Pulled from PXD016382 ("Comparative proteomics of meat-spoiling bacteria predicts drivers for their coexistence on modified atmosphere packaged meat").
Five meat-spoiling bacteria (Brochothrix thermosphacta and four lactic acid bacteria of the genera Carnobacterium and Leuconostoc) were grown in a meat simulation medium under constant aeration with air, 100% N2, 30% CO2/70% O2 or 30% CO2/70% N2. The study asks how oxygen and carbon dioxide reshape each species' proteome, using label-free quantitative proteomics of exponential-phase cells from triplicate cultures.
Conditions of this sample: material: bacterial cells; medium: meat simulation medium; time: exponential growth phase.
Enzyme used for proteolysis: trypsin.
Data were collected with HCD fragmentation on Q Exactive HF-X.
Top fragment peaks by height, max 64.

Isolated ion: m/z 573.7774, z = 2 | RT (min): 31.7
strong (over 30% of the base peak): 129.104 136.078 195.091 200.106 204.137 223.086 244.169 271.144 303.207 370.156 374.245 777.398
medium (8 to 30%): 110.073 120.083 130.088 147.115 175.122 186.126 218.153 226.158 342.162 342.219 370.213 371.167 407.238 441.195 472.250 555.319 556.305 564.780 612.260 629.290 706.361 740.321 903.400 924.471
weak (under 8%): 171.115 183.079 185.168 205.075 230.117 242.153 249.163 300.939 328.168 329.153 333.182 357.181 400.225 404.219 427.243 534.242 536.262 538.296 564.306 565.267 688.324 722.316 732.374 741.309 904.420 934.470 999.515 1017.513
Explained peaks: Imm-H = 110.073 | Imm-F = 120.083 | y1-H2O = 129.104 | y1-NH3 = 130.088 | Imm-Y = 136.078 | y1 = 147.115 | a2 = 195.091 | b2-H2O = 205.075 | b2 = 223.086 | y2-H2O = 226.158 | y2 = 244.169 | a3 = 342.162 | b3 = 370.156 | y3 = 407.238 | b4 = 441.195 | parent-NH3^2+ = 565.267 | b6 = 612.260 | y6 = 706.361 | b7-H2O = 722.316 | b7 = 740.321 | y7 = 777.398 | y8 = 924.471
Best match: [+27.9949]-GHFAGNQYPK
Confidence: more likely than not
Also possible: -